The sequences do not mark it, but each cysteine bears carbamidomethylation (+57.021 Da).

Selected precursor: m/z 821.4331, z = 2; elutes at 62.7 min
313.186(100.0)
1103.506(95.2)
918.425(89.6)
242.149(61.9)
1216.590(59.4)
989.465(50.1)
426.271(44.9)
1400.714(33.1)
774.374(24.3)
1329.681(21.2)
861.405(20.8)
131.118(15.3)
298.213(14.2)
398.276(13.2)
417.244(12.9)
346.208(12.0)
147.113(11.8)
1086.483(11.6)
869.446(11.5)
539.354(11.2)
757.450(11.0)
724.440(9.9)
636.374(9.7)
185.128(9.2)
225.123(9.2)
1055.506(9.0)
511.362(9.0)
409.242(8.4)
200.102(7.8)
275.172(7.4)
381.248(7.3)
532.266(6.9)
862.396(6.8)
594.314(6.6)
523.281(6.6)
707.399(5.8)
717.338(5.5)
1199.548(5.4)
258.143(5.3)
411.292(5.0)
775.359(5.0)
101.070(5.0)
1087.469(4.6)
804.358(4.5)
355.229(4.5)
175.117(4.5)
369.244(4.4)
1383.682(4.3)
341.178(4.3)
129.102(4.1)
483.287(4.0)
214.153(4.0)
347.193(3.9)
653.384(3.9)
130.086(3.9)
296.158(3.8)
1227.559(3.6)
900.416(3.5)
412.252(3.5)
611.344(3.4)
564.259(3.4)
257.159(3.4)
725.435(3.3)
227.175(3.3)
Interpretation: LQALLNAGSGGQDAAQK
Posterior probability: 99%
Chemical formula: C68H116N22O25; Monoisotopic mass: 1640.8482 Da; Mass error: +2.1 ppm; Intensity explained: 83%; Cleavages seen: 12 of 16
Interpreted peaks: y1+ = 147.113; y2+ = 275.172; y3+ = 346.208; y4+ = 417.244; y8+ = 774.374; y9+ = 861.405; y10+ = 918.425; y11+ = 989.465; y12+ = 1103.506; y13+ = 1216.590; y14+ = 1329.681; y15+ = 1400.714; b2+ = 242.149; b3+ = 313.186; b4+ = 426.271; b5+ = 539.354; b7+ = 724.440; y1-H2O+ = 129.102; y1-NH3+ = 130.086; y2-H2O+ = 257.159; y2-NH3+ = 258.143; y10-H2O+ = 900.416; y12-NH3+ = 1086.483; y15-NH3+ = 1383.682; b2-NH3+ = 225.123; b3-NH3+ = 296.158; b4-NH3+ = 409.242; b6-NH3+ = 636.374; a2+ = 214.153; a4+ = 398.276; a5+ = 511.362; AL internal = 185.128; QA internal = 200.102; LL internal = 227.175; ALL internal = 298.213; ALLN internal = 412.252; imm(Q) = 101.070

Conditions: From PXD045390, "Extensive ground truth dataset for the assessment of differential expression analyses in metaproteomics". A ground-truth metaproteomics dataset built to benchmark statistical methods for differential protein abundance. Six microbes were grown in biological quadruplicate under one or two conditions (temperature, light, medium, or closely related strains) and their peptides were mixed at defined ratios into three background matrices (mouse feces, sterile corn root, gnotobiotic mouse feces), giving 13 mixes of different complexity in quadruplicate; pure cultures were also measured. Proteolysis was carried out with trypsin. The instrument in this experiment was Orbitrap Exploris 480; ions were fragmented by HCD.